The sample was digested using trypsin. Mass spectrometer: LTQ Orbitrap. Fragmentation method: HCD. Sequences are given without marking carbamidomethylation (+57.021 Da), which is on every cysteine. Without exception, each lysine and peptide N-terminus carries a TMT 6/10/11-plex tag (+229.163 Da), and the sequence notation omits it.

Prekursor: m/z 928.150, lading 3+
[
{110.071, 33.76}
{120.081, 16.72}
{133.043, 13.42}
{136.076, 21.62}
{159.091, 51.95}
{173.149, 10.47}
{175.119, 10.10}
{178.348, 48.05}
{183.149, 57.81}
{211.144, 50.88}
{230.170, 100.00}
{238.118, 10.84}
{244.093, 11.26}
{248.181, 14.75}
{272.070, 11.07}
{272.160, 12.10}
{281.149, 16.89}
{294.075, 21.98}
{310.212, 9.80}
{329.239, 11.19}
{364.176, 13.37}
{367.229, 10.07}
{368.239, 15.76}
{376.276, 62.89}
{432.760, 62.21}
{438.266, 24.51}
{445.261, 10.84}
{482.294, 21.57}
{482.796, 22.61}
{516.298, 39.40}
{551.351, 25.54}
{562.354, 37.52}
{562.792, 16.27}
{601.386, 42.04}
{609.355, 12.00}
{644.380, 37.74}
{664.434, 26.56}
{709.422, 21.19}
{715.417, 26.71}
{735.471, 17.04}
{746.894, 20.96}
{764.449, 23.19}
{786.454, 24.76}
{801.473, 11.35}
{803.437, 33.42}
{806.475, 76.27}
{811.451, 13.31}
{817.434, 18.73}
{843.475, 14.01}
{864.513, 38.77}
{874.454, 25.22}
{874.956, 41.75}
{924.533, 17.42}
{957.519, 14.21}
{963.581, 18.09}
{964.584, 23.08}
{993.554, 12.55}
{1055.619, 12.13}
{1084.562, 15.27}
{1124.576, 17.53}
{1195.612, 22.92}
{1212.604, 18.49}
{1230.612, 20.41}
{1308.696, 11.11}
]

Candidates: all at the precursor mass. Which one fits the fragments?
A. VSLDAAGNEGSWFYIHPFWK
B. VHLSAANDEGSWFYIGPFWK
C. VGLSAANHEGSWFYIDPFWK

A fits best.

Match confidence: high
Peak assignments: y1 +K = 376.276 | y2 +W = 562.354 | y3 +F = 709.422 | y4 +P = 806.475 | b1 +V = 329.239 | b4 +SLD = 644.380 | b5 +A = 715.417 | b6 +A = 786.454 | b7 +G = 843.475 | b8 +N = 957.519 | b11 +EGS = 1230.612 | b11-H2O = 1212.604 | immonium H = 110.071 | immonium F = 120.081 | immonium Y = 136.076 | immonium W = 159.091 | intact tag = 230.170